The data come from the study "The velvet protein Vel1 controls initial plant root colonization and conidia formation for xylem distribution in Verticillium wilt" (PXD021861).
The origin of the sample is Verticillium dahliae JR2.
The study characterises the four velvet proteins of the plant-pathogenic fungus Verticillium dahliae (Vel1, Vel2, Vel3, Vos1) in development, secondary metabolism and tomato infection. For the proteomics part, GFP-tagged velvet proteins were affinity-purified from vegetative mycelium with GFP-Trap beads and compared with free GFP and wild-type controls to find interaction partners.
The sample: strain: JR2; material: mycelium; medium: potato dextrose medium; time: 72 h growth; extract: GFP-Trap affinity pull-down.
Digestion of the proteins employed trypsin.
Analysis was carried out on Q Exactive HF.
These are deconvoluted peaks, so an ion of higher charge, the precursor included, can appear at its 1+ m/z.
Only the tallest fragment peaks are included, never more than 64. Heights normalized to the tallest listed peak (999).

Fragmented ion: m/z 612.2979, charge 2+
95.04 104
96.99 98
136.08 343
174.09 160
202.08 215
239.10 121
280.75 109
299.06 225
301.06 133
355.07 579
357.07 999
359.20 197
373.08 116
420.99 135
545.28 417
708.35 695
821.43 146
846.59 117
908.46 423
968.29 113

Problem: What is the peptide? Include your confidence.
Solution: NSNSIYWSPR - 90%

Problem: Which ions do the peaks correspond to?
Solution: 359.20 [y3 +SPR], 545.28 [y4 +W], 708.35 [y5 +Y], 821.43 [y6 +I], 908.46 [y7 +S], 202.08 [b2 +NS], 174.09 [a2], 136.08 [imm(Y)]

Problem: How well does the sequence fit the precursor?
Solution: We calculate m/z 612.2938, so the error is +6.7 ppm.

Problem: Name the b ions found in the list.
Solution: b2.

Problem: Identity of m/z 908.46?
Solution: It is y7 at m/z 908.46: the last 7 residues (SIYWSPR), charge 1+.